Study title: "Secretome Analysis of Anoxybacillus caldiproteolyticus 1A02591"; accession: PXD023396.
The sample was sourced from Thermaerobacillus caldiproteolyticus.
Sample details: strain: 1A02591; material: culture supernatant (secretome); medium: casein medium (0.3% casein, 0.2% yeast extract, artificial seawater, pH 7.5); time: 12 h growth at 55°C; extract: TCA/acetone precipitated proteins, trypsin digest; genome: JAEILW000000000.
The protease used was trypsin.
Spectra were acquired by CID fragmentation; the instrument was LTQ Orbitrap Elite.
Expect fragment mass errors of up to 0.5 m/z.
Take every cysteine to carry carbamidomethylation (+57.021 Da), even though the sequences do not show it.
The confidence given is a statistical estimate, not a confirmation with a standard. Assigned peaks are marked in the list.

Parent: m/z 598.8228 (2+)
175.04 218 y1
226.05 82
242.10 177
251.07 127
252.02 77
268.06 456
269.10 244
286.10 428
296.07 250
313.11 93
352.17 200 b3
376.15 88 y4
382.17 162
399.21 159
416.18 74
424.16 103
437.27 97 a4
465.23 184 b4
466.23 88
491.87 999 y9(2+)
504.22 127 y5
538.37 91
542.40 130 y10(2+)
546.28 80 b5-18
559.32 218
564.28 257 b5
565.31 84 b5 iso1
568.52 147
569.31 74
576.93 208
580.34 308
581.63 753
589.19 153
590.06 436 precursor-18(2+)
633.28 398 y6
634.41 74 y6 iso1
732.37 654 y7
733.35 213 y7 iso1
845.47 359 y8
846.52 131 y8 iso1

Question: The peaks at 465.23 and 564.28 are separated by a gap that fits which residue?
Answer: A residue mass of 99.07, that of valine (V), matches the observed gap of 99.05.

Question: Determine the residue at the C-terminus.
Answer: Arginine, R.

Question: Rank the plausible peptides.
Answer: LTHLVEQGGSR, 99%

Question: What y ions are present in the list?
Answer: y1, y4, y5, y6, y7, y8, y9 and y10.